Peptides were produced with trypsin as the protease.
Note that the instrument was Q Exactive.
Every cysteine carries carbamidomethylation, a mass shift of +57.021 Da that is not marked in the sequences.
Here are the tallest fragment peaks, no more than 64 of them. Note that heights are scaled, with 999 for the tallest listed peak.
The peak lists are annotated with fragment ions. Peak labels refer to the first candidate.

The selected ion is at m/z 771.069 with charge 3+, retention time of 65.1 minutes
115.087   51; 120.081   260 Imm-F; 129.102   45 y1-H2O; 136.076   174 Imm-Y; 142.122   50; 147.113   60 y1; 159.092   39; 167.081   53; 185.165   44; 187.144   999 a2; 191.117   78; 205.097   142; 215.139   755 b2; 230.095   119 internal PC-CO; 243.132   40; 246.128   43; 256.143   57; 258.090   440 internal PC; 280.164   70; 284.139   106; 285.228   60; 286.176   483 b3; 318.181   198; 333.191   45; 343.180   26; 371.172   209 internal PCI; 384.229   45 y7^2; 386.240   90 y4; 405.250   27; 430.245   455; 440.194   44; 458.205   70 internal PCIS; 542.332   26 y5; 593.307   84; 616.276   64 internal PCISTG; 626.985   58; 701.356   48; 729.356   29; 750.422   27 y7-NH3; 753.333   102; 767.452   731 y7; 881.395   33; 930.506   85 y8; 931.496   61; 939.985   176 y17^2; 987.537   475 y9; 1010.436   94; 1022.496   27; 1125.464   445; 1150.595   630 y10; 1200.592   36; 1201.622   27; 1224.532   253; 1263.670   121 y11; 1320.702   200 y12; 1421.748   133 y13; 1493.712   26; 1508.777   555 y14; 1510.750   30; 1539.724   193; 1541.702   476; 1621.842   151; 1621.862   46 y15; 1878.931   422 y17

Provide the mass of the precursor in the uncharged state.
2310.185 Da = 3 × (m/z − 1.00728).

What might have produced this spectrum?
TIAFPCISTGIYGYPQRPAAK - 0.99

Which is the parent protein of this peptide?
Uncharacterized protein LOC408589 isoform X1 (408589, A0A7M7TFQ8), residues 206 to 226.

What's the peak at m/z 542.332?
What appears at m/z 542.332 is y5, namely the last 5 residues (RPAAK), charge 1+.

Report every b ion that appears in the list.
b2 and b3.